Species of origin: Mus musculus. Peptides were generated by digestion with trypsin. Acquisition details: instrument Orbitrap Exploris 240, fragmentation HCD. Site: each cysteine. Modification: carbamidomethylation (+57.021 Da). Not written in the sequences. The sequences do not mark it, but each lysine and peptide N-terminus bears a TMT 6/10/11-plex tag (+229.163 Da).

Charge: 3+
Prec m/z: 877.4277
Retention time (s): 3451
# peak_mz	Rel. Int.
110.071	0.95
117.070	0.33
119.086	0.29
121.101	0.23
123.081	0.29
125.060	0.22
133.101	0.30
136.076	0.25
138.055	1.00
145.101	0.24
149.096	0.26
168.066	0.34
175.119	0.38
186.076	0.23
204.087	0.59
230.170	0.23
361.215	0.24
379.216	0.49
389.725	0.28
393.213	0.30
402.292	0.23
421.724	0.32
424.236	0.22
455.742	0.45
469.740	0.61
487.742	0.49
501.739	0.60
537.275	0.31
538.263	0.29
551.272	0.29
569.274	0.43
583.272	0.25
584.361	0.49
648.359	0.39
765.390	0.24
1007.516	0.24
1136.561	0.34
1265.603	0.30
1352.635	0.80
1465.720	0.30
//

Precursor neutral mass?
Multiplying (m/z − 1.00728) by 3 gives a neutral mass of 2629.261 Da.

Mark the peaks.
175.119 = y1 +R; 538.263 = y4 +FSE; 765.390 = y6 +NI; 1007.516 = y8 +EL; 1136.561 = y9 +E; 1265.603 = y10 +E; 1352.635 = y11 +S; 1465.720 = y12 +L; 648.359 = b4; 393.213 = b5++ +H; 421.724 = b6++ +G; 501.739 = b7++ +C; 583.272 = b8++ +Y; 584.361 = b4-CH4SO; 402.292 = a2; 110.071 = immonium H; 136.076 = immonium Y; 230.170 = cleaved tag

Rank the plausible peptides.
1. TVM(ox)AHGCYLSEEELNIFSER	99%

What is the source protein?
Guanine deaminase (Gda, Q9R111), residues 275 to 294.

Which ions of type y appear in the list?
y1, y4, y6, y8, y9, y10, y11 and y12.

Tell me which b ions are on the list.
b4, b5, b6, b7 and b8.